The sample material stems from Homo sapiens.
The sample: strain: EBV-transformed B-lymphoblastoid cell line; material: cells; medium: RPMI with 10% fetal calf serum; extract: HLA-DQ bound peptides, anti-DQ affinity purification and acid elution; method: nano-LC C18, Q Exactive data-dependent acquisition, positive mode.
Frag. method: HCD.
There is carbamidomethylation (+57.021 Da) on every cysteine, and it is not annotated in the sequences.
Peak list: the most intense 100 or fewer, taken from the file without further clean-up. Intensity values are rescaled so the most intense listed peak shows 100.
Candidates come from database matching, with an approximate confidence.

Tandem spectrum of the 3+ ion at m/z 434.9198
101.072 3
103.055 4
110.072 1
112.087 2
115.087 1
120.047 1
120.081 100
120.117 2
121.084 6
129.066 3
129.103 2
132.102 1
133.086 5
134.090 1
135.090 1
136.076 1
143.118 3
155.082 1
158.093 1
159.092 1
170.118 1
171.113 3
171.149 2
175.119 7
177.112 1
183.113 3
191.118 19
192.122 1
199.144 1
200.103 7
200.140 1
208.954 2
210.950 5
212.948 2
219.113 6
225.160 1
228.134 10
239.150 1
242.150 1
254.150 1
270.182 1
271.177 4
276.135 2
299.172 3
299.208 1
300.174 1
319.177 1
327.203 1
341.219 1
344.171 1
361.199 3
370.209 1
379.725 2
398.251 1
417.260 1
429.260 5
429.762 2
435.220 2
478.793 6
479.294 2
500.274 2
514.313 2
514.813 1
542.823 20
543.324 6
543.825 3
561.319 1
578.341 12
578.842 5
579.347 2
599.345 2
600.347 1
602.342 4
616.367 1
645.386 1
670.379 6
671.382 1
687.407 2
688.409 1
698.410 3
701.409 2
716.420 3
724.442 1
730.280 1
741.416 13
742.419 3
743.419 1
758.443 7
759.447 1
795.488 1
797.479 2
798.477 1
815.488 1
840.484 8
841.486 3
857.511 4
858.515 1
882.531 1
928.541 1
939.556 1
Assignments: 101.072 internal AG-CO | 112.087 imm R-NH3 | 120.081 imm F | 121.084 imm F iso1 | 129.066 internal AG | 143.118 internal AV-CO | 158.093 y1-NH3 | 159.092 imm W | 171.113 internal AV | 171.149 internal VV-CO | 175.119 y1 | 191.118 a2 | 192.122 a2 iso1 | 199.144 internal VV | 200.103 internal AGA | 219.113 b2 | 228.134 internal GAV | 242.150 internal VAA | 270.182 internal AVV | 276.135 b3 | 299.172 internal AGAV | 300.174 internal AGAV iso1 | 327.203 internal GAVV | 341.219 internal AVVA | 344.171 y2-NH3 | 361.199 y2 | 379.725 y6++ | 398.251 internal AAVR | 429.260 y7++ | 429.762 y7++ iso1 | 478.793 y8++ | 479.294 y8++ iso1 | 500.274 y3-NH3 | 514.313 y9++ | 514.813 y9++ iso1 | 542.823 y10++ | 543.324 y10++ iso1 | 543.825 y10++ iso2 | 578.341 y11++ | 578.842 y11++ iso1 | 579.347 y11++ iso2 | 599.345 y4-NH3 | 600.347 y4-NH3 iso1 | 616.367 y4 | 670.379 y5-NH3 | 671.382 y5-NH3 iso1 | 687.407 y5 | 688.409 y5 iso1 | 741.416 y6-NH3 | 742.419 y6-NH3 iso1 | 743.419 y6-NH3 iso2 | 758.443 y6 | 759.447 y6 iso1 | 840.484 y7-NH3 | 841.486 y7-NH3 iso1 | 857.511 y7 | 858.515 y7 iso1 | 939.556 y8-NH3
Possible identities:
1. FAGAVVAAVRWR | confident
Calculated monoisotopic mass: 1301.7357 Da | Error: +1.5 ppm | Explained intensity: 84% | Bonds covered: 10 of 11 | Order not shown by the fragments: V9-R10